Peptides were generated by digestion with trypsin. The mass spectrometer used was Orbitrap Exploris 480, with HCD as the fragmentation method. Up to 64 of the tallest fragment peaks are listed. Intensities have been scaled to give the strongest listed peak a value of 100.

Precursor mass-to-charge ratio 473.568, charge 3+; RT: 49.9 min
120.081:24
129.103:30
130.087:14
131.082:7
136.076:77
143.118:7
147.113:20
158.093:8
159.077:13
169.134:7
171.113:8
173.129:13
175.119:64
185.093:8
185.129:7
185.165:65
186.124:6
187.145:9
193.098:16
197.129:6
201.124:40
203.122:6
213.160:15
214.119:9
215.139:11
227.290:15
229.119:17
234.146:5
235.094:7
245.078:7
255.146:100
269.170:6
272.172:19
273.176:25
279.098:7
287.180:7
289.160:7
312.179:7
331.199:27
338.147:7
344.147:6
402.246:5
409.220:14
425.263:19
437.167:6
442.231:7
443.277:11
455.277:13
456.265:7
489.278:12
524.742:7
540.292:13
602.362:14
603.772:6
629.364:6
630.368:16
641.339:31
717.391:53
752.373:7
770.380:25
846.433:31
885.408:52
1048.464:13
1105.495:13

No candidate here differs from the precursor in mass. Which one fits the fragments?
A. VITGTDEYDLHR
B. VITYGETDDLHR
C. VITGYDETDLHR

C. Matched b and y ions stand at 9 for A, 8 for B and 12 for C.

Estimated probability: 99%
Assignments:
| m/z | ion |
|---|---|
| 175.119 | y1 |
| 312.179 | y2 |
| 425.263 | y3 |
| 540.292 | y4 |
| 641.339 | y5 |
| 770.380 | y6 |
| 885.408 | y7 |
| 1048.464 | y8 |
| 524.742 | y8^2 |
| 1105.495 | y9 |
| 603.772 | y10^2 |
| 213.160 | b2 |
| 158.093 | y1-17 |
| 752.373 | y6-18 |
| 185.165 | a2 |
| 437.167 | internal TGYD |
| 136.076 | immonium Y |